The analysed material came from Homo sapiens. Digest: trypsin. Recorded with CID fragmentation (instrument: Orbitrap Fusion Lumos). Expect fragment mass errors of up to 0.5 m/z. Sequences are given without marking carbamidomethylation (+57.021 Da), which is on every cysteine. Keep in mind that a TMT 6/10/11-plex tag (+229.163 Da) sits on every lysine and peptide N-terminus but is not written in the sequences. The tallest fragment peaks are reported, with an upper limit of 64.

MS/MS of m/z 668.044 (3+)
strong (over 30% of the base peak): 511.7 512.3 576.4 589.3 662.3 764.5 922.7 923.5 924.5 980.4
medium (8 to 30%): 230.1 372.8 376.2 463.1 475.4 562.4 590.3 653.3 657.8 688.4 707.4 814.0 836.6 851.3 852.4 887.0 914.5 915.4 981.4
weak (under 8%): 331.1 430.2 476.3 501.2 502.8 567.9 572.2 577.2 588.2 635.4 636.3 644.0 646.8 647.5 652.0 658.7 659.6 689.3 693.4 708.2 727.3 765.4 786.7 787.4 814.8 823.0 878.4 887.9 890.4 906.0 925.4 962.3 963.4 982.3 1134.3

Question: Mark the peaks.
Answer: y1 = 376.2, y2 = 475.4, y3 = 589.3, y4 = 688.4, y5 = 851.3, y6 = 980.4, y12^2 = 836.6, b1 = 331.1, b2 = 430.2, b3 = 501.2, b4 = 588.2, b5^2 = 372.8, b7^2 = 511.7, b8^2 = 576.4, b9^2 = 657.8, b10^2 = 707.4, b11^2 = 764.5, b12^2 = 814.0, y3-17 = 572.2, b5-17 = 727.3, precursor-18^3 = 662.3, y2 isotope = 476.3, y3 isotope = 590.3, y4 isotope = 689.3, y5 isotope = 852.4, y6 isotope = 981.4

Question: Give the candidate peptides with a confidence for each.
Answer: TVASRYDEYVNVK - high, 99%

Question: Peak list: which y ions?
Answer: y1, y2, y3, y4, y5, y6 and y12.

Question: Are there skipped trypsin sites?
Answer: 1 left uncut: after R5.

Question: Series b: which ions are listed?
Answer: b1, b2, b3, b4, b5, b7, b8, b9, b10, b11 and b12.